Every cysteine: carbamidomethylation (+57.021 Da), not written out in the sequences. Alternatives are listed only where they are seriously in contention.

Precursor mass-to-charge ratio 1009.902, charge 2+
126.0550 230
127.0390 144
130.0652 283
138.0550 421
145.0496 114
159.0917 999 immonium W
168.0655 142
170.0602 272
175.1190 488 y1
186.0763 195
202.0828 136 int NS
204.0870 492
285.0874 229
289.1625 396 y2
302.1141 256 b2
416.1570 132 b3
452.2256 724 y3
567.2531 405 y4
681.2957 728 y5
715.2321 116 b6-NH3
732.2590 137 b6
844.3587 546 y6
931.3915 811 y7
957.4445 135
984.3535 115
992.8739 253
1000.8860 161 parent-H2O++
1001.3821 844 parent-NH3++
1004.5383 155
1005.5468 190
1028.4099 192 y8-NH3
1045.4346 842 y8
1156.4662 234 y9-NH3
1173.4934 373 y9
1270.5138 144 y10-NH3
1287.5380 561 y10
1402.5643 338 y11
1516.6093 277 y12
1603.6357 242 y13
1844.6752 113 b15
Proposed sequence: WDNSNDNQNSYNDYNR - 0.99
Modified residues: none
Elemental formula: C82H111N27O34
Calculated mass: 2017.7787 Da
Share of listed intensity explained: 75%
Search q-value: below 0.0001
Precursor neutral mass: 2017.789 Da
Residues whose order the peaks leave open: W1-D2

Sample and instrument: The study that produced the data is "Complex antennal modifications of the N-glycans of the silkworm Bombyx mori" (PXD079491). The sample derives from Bombyx mori. Sample conditions: extract: HILIC glycopeptide enrichment, trypsin in-solution digest. The digestion used trypsin. Instrument and fragmentation method: Q Exactive HF, HCD.